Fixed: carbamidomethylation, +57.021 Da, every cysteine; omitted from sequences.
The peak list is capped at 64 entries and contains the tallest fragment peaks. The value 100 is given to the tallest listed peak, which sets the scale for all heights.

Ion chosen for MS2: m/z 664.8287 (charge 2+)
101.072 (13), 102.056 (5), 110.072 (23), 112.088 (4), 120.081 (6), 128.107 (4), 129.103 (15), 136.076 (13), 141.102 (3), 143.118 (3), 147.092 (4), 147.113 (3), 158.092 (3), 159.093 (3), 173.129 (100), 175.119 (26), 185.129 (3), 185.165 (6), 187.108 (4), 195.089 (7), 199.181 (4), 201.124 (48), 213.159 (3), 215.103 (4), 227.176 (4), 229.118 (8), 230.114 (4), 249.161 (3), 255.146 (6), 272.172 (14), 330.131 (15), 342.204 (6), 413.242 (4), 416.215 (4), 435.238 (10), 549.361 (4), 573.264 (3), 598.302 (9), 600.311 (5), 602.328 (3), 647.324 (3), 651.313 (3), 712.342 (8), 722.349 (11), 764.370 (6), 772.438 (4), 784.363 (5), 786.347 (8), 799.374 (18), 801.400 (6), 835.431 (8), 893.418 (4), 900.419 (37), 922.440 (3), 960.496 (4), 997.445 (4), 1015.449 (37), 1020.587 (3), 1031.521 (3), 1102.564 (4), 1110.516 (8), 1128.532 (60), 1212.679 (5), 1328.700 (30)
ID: TVLDTSNYYPR (99%)
Elemental formula: C59H89N15O20; Precursor error: +1.5 ppm; Explained intensity: 61%; Cleavages seen: 9 of 10; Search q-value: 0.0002; Neutral mass: 1327.643 Da; Order not shown by the fragments: T1-V2
Ions assigned:
- y1, 175.119
- y2, 272.172
- y3, 435.238
- y4, 598.302
- y5, 712.342
- y6, 799.374
- y7, 900.419
- y8, 1015.449
- y9, 1128.532
- b2, 201.124
- y1-17, 158.092
- y2-17, 255.146
- y8-18, 997.445
- y9-18, 1110.516
- a2, 173.129
- internal VL-28, 185.165
- internal VL, 213.159
- internal LD, 229.118
- imm R-17, 112.088
- imm Y, 136.076

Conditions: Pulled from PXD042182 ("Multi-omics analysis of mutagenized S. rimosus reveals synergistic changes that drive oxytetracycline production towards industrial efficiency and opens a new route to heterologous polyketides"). The biological source of the sample is Streptomyces rimosus subsp. rimosus. Recorded for this sample: material: cells. Digestion of the proteins employed trypsin. Mass spectrometer: Q Exactive HF. Charge deconvolution was applied to those fragments whose charge was readable.